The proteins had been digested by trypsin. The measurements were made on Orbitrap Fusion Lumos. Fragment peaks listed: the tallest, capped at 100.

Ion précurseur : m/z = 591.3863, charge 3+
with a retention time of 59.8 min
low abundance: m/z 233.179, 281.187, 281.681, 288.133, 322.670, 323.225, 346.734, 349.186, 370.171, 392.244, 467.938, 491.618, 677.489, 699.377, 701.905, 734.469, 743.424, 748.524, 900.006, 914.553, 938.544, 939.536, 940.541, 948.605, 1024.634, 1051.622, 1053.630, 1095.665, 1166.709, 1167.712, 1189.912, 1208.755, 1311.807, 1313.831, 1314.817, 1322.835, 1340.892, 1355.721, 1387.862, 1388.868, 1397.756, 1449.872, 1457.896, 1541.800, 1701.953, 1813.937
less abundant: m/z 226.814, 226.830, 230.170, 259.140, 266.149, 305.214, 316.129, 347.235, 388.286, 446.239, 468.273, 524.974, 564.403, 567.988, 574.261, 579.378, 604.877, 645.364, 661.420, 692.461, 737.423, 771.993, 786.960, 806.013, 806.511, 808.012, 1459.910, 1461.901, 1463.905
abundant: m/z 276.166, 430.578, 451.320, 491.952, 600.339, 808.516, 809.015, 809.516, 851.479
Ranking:
#1 [TMTpro]-SK[TMTpro]AQ[Deamidated]ALLK[TMTpro], 80%
#2 something else, 20%
Observed mass: 1771.137 Da
Fragment matches: 305.214 = cleaved tag | 392.244 = b1 | 451.320 = y1 | 564.403 = y2 | 604.877 = b6^2+ | 661.420 = b7^2+ | 677.489 = y3 | 748.524 = y4 | 948.605 = y6 | 1024.634 = b4 | 1095.665 = b5 | 1208.755 = b6